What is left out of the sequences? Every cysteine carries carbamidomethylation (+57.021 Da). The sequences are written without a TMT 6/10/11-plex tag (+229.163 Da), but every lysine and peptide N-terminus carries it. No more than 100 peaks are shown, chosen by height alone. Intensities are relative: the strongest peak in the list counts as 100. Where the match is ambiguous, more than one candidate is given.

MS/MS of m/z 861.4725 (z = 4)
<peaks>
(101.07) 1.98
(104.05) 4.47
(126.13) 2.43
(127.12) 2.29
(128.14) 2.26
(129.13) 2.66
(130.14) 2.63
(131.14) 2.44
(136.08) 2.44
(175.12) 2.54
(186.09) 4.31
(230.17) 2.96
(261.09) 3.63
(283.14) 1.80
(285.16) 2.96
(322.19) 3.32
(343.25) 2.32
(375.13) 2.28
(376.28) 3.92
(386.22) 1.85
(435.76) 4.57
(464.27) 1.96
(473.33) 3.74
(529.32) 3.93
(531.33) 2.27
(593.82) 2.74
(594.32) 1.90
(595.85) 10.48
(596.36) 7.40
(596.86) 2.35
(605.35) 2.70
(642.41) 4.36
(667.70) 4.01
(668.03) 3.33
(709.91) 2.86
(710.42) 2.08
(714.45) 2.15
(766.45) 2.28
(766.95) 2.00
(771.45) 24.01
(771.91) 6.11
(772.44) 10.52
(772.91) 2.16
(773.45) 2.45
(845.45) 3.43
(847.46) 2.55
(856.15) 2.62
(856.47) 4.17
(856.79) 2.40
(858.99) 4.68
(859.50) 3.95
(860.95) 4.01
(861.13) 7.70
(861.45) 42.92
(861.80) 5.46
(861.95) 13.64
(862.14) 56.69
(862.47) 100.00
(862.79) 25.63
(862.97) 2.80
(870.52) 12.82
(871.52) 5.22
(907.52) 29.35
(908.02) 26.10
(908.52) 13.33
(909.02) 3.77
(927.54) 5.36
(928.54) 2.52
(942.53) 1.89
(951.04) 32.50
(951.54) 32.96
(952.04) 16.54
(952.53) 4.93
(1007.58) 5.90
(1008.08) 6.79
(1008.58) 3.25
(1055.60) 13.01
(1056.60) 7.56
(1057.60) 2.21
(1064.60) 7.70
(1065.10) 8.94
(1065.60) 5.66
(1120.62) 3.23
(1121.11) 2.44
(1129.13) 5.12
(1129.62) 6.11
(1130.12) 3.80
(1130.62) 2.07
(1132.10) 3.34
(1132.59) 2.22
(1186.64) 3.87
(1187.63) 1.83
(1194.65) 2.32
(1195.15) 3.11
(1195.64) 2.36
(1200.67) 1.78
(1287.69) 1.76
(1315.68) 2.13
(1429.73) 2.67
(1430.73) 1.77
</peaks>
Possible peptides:
* IGELEVGQMENISPGQIIDEPIRPVNIPR (0.99)
Elemental formula: C148[13C]4H253N40[15N]O47S; Calculated monoisotopic mass: 3441.8493 Da; Precursor error: +3.4 ppm; Cleavages seen: 18 of 28; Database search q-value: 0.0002; From protein: Unconventional myosin-Va (Myo5a, Q9QYF3); Residues: 1413-1441; Organism: Rattus norvegicus; Precursor neutral mass: 3441.861 Da
Peaks accounted for:
mz,ion
101.07,immonium Q
104.05,immonium M
126.13,reporter
127.12,reporter
128.14,reporter
129.13,reporter
130.14,reporter
131.14,reporter
175.12,y1+
186.09,internal-GQ
230.17,tag ion
261.09,internal-ME
283.14,internal-PGQ
285.16,internal-VGQ
343.25,b1+
375.13,internal-MEN
529.32,b3+
531.33,y9++
595.85,y10++
596.36,y10++ iso1
596.86,y10++ iso2
605.35,y16+++
642.41,b4+
709.91,y12++
710.42,y12++ iso1
766.45,y13++
766.95,y13++ iso1
771.45,b5+
858.99,y15++
859.50,y15++ iso1
870.52,b6+
871.52,b6+ iso1
907.52,y16++
908.02,y16++ iso1
908.52,y16++ iso2
909.02,y16++ iso3
927.54,b7+
928.54,b7+ iso1
942.53,y17-NH3++
951.04,y17++
951.54,y17++ iso1
952.04,y17++ iso2
952.53,y17++ iso3
1007.58,y18++
1008.08,y18++ iso1
1008.58,y18++ iso2
1055.60,b8+
1056.60,b8+ iso1
1057.60,b8+ iso2
1064.60,y19++
1065.10,y19++ iso1
1065.60,y19++ iso2
1120.62,y20-NH3++
1121.11,y20-NH3++ iso1
1129.13,y20++
1129.62,y20++ iso1
1130.12,y20++ iso2
1130.62,y20++ iso3
1186.64,b9+
1187.63,b9+ iso1
1194.65,y21++
1195.15,y21++ iso1
1195.64,y21++ iso2
1287.69,a10+
1315.68,b10+
1429.73,b11+
1430.73,b11+ iso1

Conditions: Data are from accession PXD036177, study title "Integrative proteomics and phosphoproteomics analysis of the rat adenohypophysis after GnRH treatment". Sampled organism(s): Rattus norvegicus. Conditions of this sample: material: adenohypophysis; multiplexed conditions: negative control and GnRH (gonadorelin) treated. Digestion: trypsin. Mass spectrometer: Q Exactive HF. Fragmentation method: HCD.